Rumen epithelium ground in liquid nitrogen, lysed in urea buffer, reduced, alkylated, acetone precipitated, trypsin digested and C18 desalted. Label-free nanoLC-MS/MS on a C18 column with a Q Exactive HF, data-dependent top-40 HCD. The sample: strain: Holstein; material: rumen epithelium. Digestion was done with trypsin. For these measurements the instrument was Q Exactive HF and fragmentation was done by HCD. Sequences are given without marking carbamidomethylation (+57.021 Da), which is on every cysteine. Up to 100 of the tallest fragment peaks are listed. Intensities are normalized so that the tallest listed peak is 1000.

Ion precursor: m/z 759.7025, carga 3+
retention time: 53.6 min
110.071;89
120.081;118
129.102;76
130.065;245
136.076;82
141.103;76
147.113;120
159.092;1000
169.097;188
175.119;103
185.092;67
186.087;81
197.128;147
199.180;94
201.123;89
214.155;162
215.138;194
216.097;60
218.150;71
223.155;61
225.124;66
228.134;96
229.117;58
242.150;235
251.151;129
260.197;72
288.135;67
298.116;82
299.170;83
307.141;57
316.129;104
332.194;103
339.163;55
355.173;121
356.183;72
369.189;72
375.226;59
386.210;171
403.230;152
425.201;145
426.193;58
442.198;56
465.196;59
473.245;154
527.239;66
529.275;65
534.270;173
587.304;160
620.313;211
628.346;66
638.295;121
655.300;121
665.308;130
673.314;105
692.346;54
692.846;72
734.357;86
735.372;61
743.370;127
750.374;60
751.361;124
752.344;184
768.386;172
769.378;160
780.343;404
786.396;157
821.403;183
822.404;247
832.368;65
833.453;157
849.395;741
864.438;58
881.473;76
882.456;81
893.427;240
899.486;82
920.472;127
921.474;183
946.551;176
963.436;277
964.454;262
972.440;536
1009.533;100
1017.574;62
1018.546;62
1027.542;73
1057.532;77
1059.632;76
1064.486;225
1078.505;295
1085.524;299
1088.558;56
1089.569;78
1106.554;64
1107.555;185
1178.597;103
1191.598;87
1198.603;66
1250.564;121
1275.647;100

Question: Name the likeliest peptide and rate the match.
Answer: QLNSETLLQWTNPSMMANAK
Assignment confidence: confident

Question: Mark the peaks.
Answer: y1-H2O 129.10 | y1 147.11 | immonium W 159.09 | y2-NH3 201.12 | a2 214.16 | y2 218.15 | b2-NH3 225.12 | b2 242.15 | y3 332.19 | b3-NH3 339.16 | y4 403.23 | y8++ 425.20 | internal LQWT 529.28 | y5 534.27 | b6-H2O 655.30 | y6 665.31 | b6 673.31 | y7 752.34 | b7-H2O 768.39 | b7-NH3 769.38 | b7 786.40 | y8-NH3 832.37 | y8 849.40 | b8-H2O 881.47 | b8-NH3 882.46 | b8 899.49 | y9 963.44 | b9-H2O 1009.53 | b9 1027.54 | y10 1064.49 | y11 1250.56

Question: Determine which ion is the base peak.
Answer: m/z 159.092 is identified as immonium W, representing the immonium ion of tryptophan.